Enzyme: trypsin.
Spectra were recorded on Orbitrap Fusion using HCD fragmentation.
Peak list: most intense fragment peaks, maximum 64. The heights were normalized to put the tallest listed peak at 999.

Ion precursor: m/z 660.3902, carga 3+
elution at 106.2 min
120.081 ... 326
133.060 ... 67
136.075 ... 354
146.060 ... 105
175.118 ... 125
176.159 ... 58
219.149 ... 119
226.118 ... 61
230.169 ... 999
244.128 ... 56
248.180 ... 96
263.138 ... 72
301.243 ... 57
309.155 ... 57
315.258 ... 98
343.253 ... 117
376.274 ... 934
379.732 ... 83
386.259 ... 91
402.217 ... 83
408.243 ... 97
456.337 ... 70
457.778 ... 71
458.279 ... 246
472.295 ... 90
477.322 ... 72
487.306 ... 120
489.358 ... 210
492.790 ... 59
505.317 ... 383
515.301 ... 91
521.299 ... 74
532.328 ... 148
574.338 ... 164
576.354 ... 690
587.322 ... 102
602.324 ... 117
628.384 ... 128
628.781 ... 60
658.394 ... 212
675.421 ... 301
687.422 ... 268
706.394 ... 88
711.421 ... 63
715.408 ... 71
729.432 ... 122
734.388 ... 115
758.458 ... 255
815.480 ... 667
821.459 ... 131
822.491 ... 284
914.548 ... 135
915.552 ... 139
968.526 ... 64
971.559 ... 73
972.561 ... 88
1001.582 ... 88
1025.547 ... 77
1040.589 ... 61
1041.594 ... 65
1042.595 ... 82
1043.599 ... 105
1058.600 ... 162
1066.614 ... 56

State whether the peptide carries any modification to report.
Yes. Modification entry: a TMT 6/10/11-plex tag on the N-terminus and a TMT 6/10/11-plex tag on K16.

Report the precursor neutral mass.
The expression (m/z − 1.00728) × 3 evaluates to 1978.149 Da.

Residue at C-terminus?
K, that is, lysine.

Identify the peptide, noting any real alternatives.
(+229.16)-GVTSLAGVSGVFVAEK(+229.16) - 0.99

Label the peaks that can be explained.
- y1, 376.27
- y2, 505.32
- y3, 576.35
- y4, 675.42
- y5, 822.49
- b2, 386.26
- b3, 487.31
- b4, 574.34
- b5, 687.42
- b6, 758.46
- b7, 815.48
- b8, 914.55
- b9, 1001.58
- b10, 1058.60
- y4-NH3, 658.39
- b10-H2O, 1040.59
- int(GVS-H2O), 226.12
- int(GVS), 244.13
- imm. F, 120.08
- cleaved tag, 230.17
- b8 isotope, 915.55
- b10-H2O isotope, 1041.59
- b10-H2O 2nd isotope, 1042.60
- b10-H2O 3rd isotope, 1043.60

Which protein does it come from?
Uncharacterized protein, isoform C (Dmel\CG9784, M9PHS8), residues 480 to 495.